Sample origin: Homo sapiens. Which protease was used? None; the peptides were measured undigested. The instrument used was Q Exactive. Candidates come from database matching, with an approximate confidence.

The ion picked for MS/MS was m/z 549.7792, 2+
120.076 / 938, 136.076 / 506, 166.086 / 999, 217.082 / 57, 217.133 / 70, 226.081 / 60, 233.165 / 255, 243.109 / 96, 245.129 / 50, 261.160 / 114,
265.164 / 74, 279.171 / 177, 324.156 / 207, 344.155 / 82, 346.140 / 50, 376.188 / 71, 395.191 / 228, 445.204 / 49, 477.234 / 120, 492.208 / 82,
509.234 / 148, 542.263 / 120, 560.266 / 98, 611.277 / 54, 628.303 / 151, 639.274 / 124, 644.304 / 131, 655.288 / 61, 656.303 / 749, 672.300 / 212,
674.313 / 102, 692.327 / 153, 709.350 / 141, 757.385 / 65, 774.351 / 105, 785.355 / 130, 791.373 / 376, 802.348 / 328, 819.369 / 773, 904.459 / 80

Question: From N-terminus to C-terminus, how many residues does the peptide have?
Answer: The peptide is 9 residues long.

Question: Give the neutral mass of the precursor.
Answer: 1097.544 Da, calculated as (m/z − 1.00728) × 2.

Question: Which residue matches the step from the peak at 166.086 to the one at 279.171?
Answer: The match is leucine or isoleucine (L/I): gap 113.085, residue mass 113.084.

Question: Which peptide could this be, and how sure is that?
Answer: LFDTTNQLF [confident, 99%]

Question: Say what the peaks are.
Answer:
166.086: y1
233.165: a2
261.160: b2
279.171: y2
344.155: int TNQ
376.188: b3
445.204: int TTNQ
477.234: b4
560.266: b5-H2O
674.313: b6-H2O
692.327: b6